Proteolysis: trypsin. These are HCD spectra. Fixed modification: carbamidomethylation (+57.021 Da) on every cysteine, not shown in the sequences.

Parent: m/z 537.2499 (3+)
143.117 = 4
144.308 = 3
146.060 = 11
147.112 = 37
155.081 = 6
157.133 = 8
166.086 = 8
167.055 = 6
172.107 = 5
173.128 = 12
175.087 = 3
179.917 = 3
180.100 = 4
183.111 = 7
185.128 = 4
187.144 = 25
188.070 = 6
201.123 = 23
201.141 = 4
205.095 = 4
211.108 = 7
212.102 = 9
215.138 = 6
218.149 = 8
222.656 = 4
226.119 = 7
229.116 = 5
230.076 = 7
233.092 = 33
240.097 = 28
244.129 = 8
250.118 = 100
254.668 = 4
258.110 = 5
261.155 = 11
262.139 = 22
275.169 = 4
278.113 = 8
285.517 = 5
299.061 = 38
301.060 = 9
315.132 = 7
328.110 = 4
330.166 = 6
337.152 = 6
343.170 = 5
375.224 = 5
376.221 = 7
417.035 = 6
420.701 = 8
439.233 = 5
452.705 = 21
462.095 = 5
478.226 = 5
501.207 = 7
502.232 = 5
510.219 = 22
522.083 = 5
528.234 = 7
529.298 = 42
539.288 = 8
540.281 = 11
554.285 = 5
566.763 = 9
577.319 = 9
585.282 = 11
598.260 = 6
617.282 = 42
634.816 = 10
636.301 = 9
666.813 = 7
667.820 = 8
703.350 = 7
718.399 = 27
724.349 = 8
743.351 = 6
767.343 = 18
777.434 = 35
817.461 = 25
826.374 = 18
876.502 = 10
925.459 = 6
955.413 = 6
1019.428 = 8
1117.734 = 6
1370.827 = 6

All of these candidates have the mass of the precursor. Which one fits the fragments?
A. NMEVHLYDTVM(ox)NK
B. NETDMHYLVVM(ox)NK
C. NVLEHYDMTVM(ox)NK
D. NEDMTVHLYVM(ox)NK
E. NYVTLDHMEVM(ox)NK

Pick E, NYVTLDHMEVM(ox)NK.

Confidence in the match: probable, 95%
Explained peaks:
147.112,y1
244.129,y2-NH3
250.118,a2
261.155,y2
278.113,b2
330.166,TLD internal
420.701,y7-CH4SO 2+
452.705,y7 2+
478.226,b4
501.207,y8-H2O 2+
510.219,y8 2+
566.763,y9 2+
585.282,y10-CH4SO 2+
617.282,y10 2+
634.816,y11-CH4SO 2+
636.301,y5
666.813,y11 2+
767.343,y6
826.374,b7-NH3
1019.428,y8